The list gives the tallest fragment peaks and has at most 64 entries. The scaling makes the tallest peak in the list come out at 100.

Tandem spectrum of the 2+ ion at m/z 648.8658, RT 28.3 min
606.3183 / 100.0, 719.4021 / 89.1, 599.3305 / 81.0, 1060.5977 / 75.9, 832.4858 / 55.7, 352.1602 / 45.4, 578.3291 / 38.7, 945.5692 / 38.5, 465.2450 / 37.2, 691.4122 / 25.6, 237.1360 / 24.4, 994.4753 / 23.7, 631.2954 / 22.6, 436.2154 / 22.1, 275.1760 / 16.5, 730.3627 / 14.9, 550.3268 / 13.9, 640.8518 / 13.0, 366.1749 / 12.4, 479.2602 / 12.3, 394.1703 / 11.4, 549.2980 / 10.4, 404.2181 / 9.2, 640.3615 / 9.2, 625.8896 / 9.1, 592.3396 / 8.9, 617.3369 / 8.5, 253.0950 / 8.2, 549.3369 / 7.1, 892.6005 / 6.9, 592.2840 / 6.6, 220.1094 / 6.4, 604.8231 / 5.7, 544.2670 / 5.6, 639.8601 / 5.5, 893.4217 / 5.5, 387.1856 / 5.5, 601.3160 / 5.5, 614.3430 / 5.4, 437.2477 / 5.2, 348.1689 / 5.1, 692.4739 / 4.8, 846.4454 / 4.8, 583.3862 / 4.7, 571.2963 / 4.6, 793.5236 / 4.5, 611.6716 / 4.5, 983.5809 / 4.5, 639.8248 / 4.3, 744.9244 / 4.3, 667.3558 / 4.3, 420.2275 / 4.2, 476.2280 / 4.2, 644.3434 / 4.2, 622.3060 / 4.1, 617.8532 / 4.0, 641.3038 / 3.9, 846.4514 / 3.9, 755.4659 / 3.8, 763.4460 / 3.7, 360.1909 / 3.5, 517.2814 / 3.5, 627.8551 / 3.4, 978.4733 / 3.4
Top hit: VHDLLIGISSSR, confident
Mods: none | Theoretical neutral mass: 1295.7197 Da | Mass error: -2.1 ppm | Intensity explained: 68% | Bonds covered: 8 of 11 | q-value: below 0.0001 | Observed mass: 1295.717 Da | Residues whose order the peaks leave open: S9-R12
Marked peaks:
606.3183 / 100.0 (y6), 719.4021 / 89.1 (y7), 599.3305 / 81.0 (y11²⁺), 1060.5977 / 75.9 (y10), 832.4858 / 55.7 (y8), 352.1602 / 45.4 (b3), 578.3291 / 38.7 (b5), 945.5692 / 38.5 (y9), 465.2450 / 37.2 (b4), 691.4122 / 25.6 (b6), 237.1360 / 24.4 (b2), 994.4753 / 23.7 (n/a), 631.2954 / 22.6 (n/a), 436.2154 / 22.1 (y4), 275.1760 / 16.5 (n/a), 730.3627 / 14.9 (n/a), 550.3268 / 13.9 (n/a), 640.8518 / 13.0 (n/a), 366.1749 / 12.4 (int(HDL)), 479.2602 / 12.3 (int(HDLL)), 394.1703 / 11.4 (n/a), 549.2980 / 10.4 (y5), 404.2181 / 9.2 (n/a), 640.3615 / 9.2 (n/a), 625.8896 / 9.1 (n/a), 592.3396 / 8.9 (n/a), 617.3369 / 8.5 (n/a), 253.0950 / 8.2 (int(HD)), 549.3369 / 7.1 (n/a), 892.6005 / 6.9 (n/a), 592.2840 / 6.6 (n/a), 220.1094 / 6.4 (n/a), 604.8231 / 5.7 (n/a), 544.2670 / 5.6 (n/a), 639.8601 / 5.5 (prec-H2O²⁺), 893.4217 / 5.5 (n/a), 387.1856 / 5.5 (n/a), 601.3160 / 5.5 (n/a), 614.3430 / 5.4 (n/a), 437.2477 / 5.2 (a4), 348.1689 / 5.1 (n/a), 692.4739 / 4.8 (n/a), 846.4454 / 4.8 (n/a), 583.3862 / 4.7 (n/a), 571.2963 / 4.6 (n/a), 793.5236 / 4.5 (n/a), 611.6716 / 4.5 (n/a), 983.5809 / 4.5 (n/a), 639.8248 / 4.3 (n/a), 744.9244 / 4.3 (n/a), 667.3558 / 4.3 (n/a), 420.2275 / 4.2 (n/a), 476.2280 / 4.2 (n/a), 644.3434 / 4.2 (n/a), 622.3060 / 4.1 (n/a), 617.8532 / 4.0 (n/a), 641.3038 / 3.9 (n/a), 846.4514 / 3.9 (n/a), 755.4659 / 3.8 (n/a), 763.4460 / 3.7 (n/a), 360.1909 / 3.5 (n/a), 517.2814 / 3.5 (n/a), 627.8551 / 3.4 (n/a), 978.4733 / 3.4 (n/a)

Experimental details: Derived from Flavobacterium sp. F52. Sample conditions: strain: DSM2064 (UW101); material: whole cells; medium: minimal A medium with glucose. For digestion, trypsin was used. Analysis was carried out on Orbitrap Fusion.